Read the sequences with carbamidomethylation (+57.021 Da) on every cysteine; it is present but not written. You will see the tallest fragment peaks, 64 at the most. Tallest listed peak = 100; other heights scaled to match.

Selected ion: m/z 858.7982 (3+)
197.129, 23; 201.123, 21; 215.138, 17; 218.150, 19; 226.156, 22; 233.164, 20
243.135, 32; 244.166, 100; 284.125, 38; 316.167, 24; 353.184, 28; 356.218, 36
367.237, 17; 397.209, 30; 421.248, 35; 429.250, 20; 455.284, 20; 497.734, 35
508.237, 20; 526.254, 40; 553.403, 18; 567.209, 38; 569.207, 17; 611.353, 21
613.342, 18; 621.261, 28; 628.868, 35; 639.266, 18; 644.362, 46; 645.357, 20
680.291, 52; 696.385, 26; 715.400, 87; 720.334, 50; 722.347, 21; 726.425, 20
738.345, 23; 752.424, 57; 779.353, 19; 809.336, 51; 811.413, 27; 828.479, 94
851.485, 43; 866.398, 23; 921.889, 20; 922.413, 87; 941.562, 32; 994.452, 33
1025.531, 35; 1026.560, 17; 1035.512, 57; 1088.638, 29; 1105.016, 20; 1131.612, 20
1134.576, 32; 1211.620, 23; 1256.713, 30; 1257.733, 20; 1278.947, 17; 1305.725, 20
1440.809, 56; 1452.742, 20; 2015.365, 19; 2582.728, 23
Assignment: N[-17.0265]ADPGELELIVPSPAFILAAESLPK [likely, 70%]
Neutral mass: 2573.373 Da
Ion assignments:
244.166,y2+
644.362,y6+
715.400,y7+
828.479,y8+
941.562,y9+
1088.638,y10+
1256.713,y12+
628.868,y12++
1440.809,y14+
567.209,b6+
680.291,b7+
809.336,b8+
922.413,b9+
1035.512,b10+
1134.576,b11+
226.156,y2-H2O+
197.129,int(VP)
201.123,int(SL)
215.138,int(EL-CO)
243.135,int(EL)
284.125,int(ADP)
316.167,int(PAF)
353.184,int(PSPA)
356.218,int(LEL)
397.209,int(PGEL)
429.250,int(PAFI)
526.254,int(PGELE)

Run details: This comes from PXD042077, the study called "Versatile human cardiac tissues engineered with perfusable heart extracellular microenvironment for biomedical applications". In terms of species, the sample is from Sus scrofa domesticus. Sample conditions: material: decellularized heart extracellular matrix hydrogel. The proteins had been digested by trypsin. Fragmentation was carried out by HCD, with Q Exactive HF as the instrument.